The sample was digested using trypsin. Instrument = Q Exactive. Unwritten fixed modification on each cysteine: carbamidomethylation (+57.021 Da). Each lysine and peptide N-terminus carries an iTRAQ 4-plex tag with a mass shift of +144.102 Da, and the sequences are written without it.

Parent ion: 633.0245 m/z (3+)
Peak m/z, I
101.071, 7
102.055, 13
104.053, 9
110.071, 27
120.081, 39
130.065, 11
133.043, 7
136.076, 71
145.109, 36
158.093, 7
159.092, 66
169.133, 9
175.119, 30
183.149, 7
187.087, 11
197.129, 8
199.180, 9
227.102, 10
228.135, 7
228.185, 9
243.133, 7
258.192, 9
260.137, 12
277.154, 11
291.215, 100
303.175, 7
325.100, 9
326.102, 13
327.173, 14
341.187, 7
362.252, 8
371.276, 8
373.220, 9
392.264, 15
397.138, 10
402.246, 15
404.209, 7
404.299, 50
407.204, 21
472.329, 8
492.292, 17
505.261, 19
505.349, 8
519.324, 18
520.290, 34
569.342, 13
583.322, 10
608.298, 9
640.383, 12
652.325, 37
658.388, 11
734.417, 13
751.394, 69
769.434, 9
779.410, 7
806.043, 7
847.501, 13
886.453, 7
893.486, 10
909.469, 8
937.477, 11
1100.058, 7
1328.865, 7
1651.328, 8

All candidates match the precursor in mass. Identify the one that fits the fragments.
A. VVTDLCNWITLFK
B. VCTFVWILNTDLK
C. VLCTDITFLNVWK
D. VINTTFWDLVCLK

Pick B, VCTFVWILNTDLK.

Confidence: strong
Labelled peaks: 291.215 -> y1 +K, 404.299 -> y2 +L, 519.324 -> y3 +D, 734.417 -> y5 +NT, 847.501 -> y6 +L, 404.209 -> b2 +VC, 505.261 -> b3 +T, 652.325 -> b4 +F, 751.394 -> b5 +V, 937.477 -> b6 +W, 228.135 -> int(LN), 120.081 -> Imm-F, 133.043 -> Imm-C(cam), 159.092 -> Imm-W, 145.109 -> tag ion